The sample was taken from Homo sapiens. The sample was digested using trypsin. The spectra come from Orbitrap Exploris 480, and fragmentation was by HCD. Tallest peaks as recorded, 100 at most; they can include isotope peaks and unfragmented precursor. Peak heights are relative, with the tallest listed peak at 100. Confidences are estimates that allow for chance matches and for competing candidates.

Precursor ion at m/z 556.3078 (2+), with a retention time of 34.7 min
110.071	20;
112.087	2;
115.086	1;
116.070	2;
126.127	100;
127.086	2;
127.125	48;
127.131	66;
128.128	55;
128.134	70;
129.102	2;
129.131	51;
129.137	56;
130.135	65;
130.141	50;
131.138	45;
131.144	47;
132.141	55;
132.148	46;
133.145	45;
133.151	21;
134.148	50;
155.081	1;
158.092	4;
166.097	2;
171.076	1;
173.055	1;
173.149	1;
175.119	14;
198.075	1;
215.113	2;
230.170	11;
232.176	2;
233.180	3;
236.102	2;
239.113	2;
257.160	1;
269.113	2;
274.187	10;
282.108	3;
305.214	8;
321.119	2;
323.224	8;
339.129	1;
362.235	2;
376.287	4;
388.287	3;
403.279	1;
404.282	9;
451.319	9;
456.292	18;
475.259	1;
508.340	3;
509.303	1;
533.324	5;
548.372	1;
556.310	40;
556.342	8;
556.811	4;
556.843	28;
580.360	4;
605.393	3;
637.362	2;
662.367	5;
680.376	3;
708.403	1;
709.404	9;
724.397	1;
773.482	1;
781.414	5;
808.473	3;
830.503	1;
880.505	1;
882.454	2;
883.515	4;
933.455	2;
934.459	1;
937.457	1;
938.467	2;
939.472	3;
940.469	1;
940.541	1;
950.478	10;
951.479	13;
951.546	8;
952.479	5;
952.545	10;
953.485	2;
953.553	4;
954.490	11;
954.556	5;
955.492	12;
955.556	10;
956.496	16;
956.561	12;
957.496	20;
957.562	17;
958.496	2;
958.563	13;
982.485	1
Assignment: (tmtpro)-GFQSGVGR [90%]
Calculated monoisotopic mass: 1110.6106 Da
Bonds covered: 6 of 7
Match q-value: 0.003
Protein match: Protein AHNAK2 (AHNAK2, Q8IVF2)
Position in protein: 345-352
Organism: Homo sapiens
Neutral mass: 1110.601 Da
Stretches of unproven order: V6-G7
What each peak is: 112.087 [Imm-R-NH3], 126.127 [tag reporter], 127.125 [tag reporter], 127.131 [tag reporter], 128.128 [tag reporter], 128.134 [tag reporter], 129.131 [tag reporter], 129.137 [tag reporter], 130.135 [tag reporter], 130.141 [tag reporter], 131.138 [tag reporter], 131.144 [tag reporter], 132.141 [tag reporter], 132.148 [tag reporter], 133.145 [tag reporter], 133.151 [tag reporter], 134.148 [tag reporter], 158.092 [y1-NH3], 175.119 [y1], 215.113 [y2-NH3], 305.214 [whole tag], 362.235 [b1], 475.259 [y5], 509.303 [b2], 556.310 [p(2+)], 556.811 [p(2+)+i], 637.362 [b3], 724.397 [b4], 781.414 [b5]